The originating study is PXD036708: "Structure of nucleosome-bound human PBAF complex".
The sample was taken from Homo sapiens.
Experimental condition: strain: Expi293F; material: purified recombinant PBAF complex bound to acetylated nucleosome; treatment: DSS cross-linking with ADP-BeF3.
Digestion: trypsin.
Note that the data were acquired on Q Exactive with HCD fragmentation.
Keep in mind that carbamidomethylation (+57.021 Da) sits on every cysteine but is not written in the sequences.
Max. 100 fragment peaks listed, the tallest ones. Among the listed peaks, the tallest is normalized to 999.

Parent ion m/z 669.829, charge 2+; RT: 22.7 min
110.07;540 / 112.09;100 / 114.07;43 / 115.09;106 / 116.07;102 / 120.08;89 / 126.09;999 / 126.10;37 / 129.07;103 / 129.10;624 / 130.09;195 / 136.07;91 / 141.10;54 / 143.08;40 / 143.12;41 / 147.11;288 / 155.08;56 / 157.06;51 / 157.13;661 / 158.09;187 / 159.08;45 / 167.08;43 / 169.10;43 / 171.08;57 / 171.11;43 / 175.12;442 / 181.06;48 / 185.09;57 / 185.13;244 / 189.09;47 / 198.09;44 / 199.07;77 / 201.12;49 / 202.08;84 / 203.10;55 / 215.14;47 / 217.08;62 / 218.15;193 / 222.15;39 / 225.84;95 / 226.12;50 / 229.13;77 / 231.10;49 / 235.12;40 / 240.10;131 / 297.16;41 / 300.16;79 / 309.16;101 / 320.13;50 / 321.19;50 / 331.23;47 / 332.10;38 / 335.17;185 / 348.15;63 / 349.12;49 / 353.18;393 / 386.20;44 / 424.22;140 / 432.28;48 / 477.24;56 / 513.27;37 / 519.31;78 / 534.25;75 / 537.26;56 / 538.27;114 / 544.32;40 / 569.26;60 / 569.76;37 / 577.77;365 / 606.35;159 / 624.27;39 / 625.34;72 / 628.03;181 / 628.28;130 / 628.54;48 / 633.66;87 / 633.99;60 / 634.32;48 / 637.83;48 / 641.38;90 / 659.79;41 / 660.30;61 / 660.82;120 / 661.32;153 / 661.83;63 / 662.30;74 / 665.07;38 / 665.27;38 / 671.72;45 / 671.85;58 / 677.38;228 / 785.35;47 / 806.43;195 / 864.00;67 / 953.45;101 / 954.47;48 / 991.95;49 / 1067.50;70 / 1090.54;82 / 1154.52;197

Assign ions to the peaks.
147.11 [y1 +K], 218.15 [y2 +A], 331.23 [y3 +L], 432.28 [y4 +T], 519.31 [y5 +S], 606.35 [y6 +S], 677.38 [y7 +A], 806.43 [y8 +E], 953.45 [y9 +M(ox)], 477.24 [y9++], 1067.50 [y10 +N], 534.25 [y10++], 1154.52 [y11 +S], 577.77 [y11++], 634.32 [y12++ +I], 185.13 [b2 +AI], 386.20 [b4 +SN], 129.10 [y1-H2O], 130.09 [y1-NH3], 201.12 [y2-NH3], 1090.54 [y11-CH4SO], 569.26 [y11-NH3++], 157.13 [a2], 637.83 [precursor-CH4SO++], 660.82 [precursor-H2O++], 661.32 [precursor-NH3++], 349.12 [internal SNM(ox)]

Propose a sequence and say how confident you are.
AISNM(ox)EASSTLAK
Reliability: 99%

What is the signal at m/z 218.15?
The signal at m/z 218.15 corresponds to y2, namely the last 2 residues (AK), charge 1+.

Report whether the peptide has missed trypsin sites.
The peptide contains none.

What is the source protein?
AT-rich interactive domain-containing protein 2 (ARID2, Q68CP9), residues 1801 to 1813.

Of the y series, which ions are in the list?
y1, y2, y3, y4, y5, y6, y7, y8, y9, y10, y11 and y12.